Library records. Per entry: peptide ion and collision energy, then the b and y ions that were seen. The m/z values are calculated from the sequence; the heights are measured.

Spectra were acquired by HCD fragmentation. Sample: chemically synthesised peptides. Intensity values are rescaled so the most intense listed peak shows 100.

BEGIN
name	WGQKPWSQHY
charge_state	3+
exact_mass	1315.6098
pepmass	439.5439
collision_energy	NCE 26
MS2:
565.7725 ... 100 (y9(2+))
817.3628 ... 69 (y6)
534.2307 ... 24 (y4)
182.0812 ... 22 (y1)
473.2325 ... 18 (y7(2+))
319.1401 ... 16 (y2)
409.1850 ... 16 (y6(2+))
720.3100 ... 13 (y5)
945.4577 ... 7 (y7)
537.2618 ... 5 (y8(2+))
597.3143 ... 2 (b5)
END

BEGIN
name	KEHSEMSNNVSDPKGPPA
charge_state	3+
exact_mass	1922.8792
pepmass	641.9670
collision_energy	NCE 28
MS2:
768.3887 ... 100 (y8)
529.2220 ... 97 (b9(2+))
566.3297 ... 73 (y6)
578.7562 ... 64 (b10(2+))
681.3566 ... 17 (y7)
1057.4368 ... 15 (b9)
187.1077 ... 13 (y2)
679.7857 ... 13 (b12(2+))
472.2005 ... 12 (b8(2+))
867.4570 ... 12 (y9)
284.1605 ... 10 (y3)
943.3938 ... 10 (b8)
341.1819 ... 9 (y4)
622.2722 ... 7 (b11(2+))
742.3188 ... 6 (b6)
820.8703 ... 6 (b15(2+))
869.3967 ... 5 (b16(2+))
283.6685 ... 4 (y6(2+))
395.2037 ... 4 (b3)
415.1791 ... 4 (b7(2+))
611.2784 ... 3 (b5)
829.3509 ... 3 (b7)
371.6631 ... 2 (b6(2+))
482.2358 ... 2 (b4)
END

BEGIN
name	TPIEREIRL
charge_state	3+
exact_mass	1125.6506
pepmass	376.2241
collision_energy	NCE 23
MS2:
513.3087 ... 100 (y8(2+))
464.7823 ... 52 (y7(2+))
408.2403 ... 14 (y6(2+))
199.1077 ... 2 (b2)
343.7190 ... 2 (y5(2+))
401.2871 ... 2 (y3)
END

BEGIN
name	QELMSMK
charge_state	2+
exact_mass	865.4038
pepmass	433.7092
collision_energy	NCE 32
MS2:
365.1853 ... 100 (y3)
147.1128 ... 74 (y1)
496.2258 ... 74 (y4)
609.3099 ... 46 (y5)
278.1533 ... 40 (y2)
258.1085 ... 7 (b2)
738.3525 ... 7 (y6)
371.1925 ... 4 (b3)
305.1586 ... 3 (y5(2+))
END

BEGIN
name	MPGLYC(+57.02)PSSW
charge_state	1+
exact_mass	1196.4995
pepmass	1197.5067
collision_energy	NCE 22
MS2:
722.3000 ... 100 (b6)
636.2446 ... 50 (y5)
993.4169 ... 34 (b9)
476.2140 ... 30 (y4)
969.4135 ... 22 (y8)
1066.4662 ... 17 (y9)
799.3079 ... 15 (y6)
562.2694 ... 12 (b5)
906.3848 ... 11 (b8)
819.3528 ... 4 (b7)
399.2061 ... 3 (b4)
912.3920 ... 3 (y7)
END

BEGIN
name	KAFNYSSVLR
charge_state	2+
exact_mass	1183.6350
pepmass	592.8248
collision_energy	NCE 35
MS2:
985.5101 ... 100 (y8)
1056.5472 ... 92 (y9)
838.4418 ... 62 (y7)
724.3988 ... 55 (y6)
561.3355 ... 52 (y5)
175.1190 ... 30 (y1)
200.1394 ... 16 (b2)
474.3035 ... 15 (y4)
347.2078 ... 14 (b3)
288.2030 ... 6 (y2)
387.2714 ... 4 (y3)
897.4465 ... 3 (b8)
461.2507 ... 2 (b4)
624.3140 ... 2 (b5)
798.3781 ... 1 (b7)
END

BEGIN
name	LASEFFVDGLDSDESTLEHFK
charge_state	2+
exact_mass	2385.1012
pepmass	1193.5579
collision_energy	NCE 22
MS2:
1592.7075 ... 100 (y14)
1477.6805 ... 95 (y13)
1307.5750 ... 76 (y11)
909.4352 ... 66 (b8)
1192.5481 ... 58 (y10)
1691.7759 ... 54 (y15)
1101.4973 ... 49 (y19(2+))
794.4083 ... 43 (b7)
431.2401 ... 37 (y3)
695.3399 ... 34 (b6)
993.4600 ... 30 (y17(2+))
990.4891 ... 28 (y8)
1838.8444 ... 26 (y16)
560.2827 ... 24 (y4)
1079.5408 ... 24 (b10)
548.2715 ... 23 (b5)
919.9258 ... 21 (y16(2+))
861.4465 ... 20 (y7)
1120.5051 ... 19 (b20(2+))
673.3668 ... 18 (y5)
294.1812 ... 17 (y2)
1057.9813 ... 17 (y18(2+))
966.4567 ... 15 (b9)
1420.6591 ... 13 (y12)
774.4145 ... 12 (y6)
END

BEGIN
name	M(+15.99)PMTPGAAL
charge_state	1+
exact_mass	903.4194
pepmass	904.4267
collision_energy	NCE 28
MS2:
428.2504 ... 100 (y5)
477.1836 ... 46 (b4)
529.2980 ... 20 (y6)
245.0954 ... 15 (b2)
376.1359 ... 13 (b3)
773.3320 ... 11 (b8)
702.2949 ... 10 (b7)
757.3913 ... 5 (y8)
END

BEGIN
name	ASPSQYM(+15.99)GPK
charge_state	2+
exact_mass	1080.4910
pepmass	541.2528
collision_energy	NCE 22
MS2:
462.2182 ... 100 (y8(2+))
923.4291 ... 5 (y8)
159.0764 ... 4 (b2)
505.7342 ... 4 (y9(2+))
826.3763 ... 2 (y7)
611.2858 ... 1 (y5)
739.3444 ... 1 (y6)
END

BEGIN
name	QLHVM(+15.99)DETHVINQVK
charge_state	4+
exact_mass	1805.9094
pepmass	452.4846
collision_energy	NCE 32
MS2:
601.3668 ... 100 (y5)
488.2827 ... 64 (y4)
700.4352 ... 64 (y6)
554.2753 ... 55 (b14(3+))
147.1128 ... 54 (y1)
560.2909 ... 52 (y14(3+))
242.1499 ... 45 (b2)
591.8093 ... 33 (y10(2+))
419.2507 ... 28 (y7(2+))
246.1812 ... 24 (y2)
379.2088 ... 21 (b3)
522.5962 ... 19 (y13(3+))
717.3457 ... 16 (b12(2+))
783.3907 ... 16 (y13(2+))
469.7745 ... 15 (y8(2+))
714.8612 ... 13 (y12(2+))
374.2398 ... 7 (y3)
665.3270 ... 6 (y11(2+))
END

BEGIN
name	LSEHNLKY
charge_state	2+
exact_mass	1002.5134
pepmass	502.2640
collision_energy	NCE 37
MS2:
581.2678 ... 100 (b5)
182.0812 ... 59 (y1)
310.1761 ... 26 (y2)
694.3519 ... 21 (b6)
674.3621 ... 19 (y5)
890.4366 ... 17 (y7)
467.2249 ... 16 (b4)
201.1234 ... 12 (b2)
445.7220 ... 12 (y7(2+))
537.3031 ... 12 (y4)
337.6847 ... 9 (y5(2+))
803.4046 ... 5 (y6)
423.2602 ... 4 (y3)
END

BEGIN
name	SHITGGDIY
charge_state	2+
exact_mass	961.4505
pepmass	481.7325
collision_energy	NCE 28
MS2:
182.0812 ... 100 (y1)
668.2998 ... 82 (b7)
781.3839 ... 36 (b8)
338.1823 ... 13 (b3)
225.0982 ... 10 (b2)
439.2299 ... 6 (b4)
295.1652 ... 4 (y2)
334.6536 ... 3 (b7(2+))
553.2729 ... 3 (b6)
496.2514 ... 2 (b5)
END